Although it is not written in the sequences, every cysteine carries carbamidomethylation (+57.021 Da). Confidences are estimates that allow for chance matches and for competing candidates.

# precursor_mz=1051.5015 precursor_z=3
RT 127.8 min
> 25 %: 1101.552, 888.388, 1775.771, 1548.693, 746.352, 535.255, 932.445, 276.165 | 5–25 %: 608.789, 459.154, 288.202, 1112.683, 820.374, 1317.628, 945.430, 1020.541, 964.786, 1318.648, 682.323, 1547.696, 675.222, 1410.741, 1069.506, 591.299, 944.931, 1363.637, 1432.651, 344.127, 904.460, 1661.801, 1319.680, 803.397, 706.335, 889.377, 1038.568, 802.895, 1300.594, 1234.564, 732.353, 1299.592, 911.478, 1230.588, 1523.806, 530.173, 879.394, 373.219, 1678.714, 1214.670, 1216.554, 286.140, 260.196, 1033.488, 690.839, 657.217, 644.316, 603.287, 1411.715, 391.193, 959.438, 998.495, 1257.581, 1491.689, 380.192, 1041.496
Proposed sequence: RPYADESLHFFQIGQESNEEAISEDLK (95%)
Molecular formula: C138H206N36O49 | Theoretical neutral mass: 3151.4734 Da | Bonds covered: 12 of 26 | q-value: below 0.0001 | Protein: Ankyrin-2 (Ank2, Q8C8R3) | Residues: 3079-3105 | Species: Mus musculus | Stretches of unproven order: R1-D5, E6-L8, Q15-E16, S17-E19, E20-I22, S23-D25, L26-K27
Marked peaks:
ion	m/z
y2	260.20
y5	591.30
y8	904.46
y11	1234.56
y14	1548.69
b5	603.29
b8	932.45
b9	1069.51
b9²⁺	535.26
b10²⁺	608.79
b11	1363.64
b11²⁺	682.32
b12	1491.69
b12²⁺	746.35
b13²⁺	802.90
b14	1661.80
b13²⁺+i	803.40

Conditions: Source species: Mus musculus. Conditions of this sample: genotype: wild type. Proteins were subjected to digestion with trypsin. Precursors were fragmented using HCD; instrument: Q Exactive Plus.